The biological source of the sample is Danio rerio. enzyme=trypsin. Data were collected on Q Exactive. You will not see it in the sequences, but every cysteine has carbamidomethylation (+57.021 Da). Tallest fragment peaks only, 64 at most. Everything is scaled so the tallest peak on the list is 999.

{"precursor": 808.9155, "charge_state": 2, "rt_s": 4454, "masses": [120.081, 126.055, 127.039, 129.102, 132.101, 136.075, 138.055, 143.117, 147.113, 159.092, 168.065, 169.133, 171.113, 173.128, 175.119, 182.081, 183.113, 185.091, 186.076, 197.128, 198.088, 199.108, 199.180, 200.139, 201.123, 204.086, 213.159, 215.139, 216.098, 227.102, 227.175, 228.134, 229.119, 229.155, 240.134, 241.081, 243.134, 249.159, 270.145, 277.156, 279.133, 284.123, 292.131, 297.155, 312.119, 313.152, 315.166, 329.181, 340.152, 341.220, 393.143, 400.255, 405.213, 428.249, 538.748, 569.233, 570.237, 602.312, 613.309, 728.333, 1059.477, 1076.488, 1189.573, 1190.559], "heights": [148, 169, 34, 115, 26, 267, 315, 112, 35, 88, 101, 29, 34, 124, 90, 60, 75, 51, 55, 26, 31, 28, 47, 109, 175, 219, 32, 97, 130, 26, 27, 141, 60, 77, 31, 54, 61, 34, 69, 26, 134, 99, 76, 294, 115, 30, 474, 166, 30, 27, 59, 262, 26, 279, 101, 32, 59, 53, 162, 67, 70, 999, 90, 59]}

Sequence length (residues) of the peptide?
Residues: 13.

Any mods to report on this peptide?
Modifications to report: none.

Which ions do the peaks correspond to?
175.119 (y1), 613.309 (y4), 728.333 (y5), 1076.488 (y8), 538.748 (y8++), 1189.573 (y9), 201.123 (b2), 315.166 (b3), 428.249 (b4), 183.113 (b2-H2O), 297.155 (b3-H2O), 173.128 (a2), 400.255 (a4), 198.088 (int(TN-H2O)), 199.180 (int(LI-CO)), 200.139 (int(NL-CO)), 216.098 (int(TN)), 227.175 (int(LI)), 228.134 (int(NL)), 292.131 (int(YQ)), 329.181 (int(TNL)), 341.220 (int(NLI)), 120.081 (immonium F), 136.075 (immonium Y)

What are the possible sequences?
VTNLIPNHDYQFR [0.99]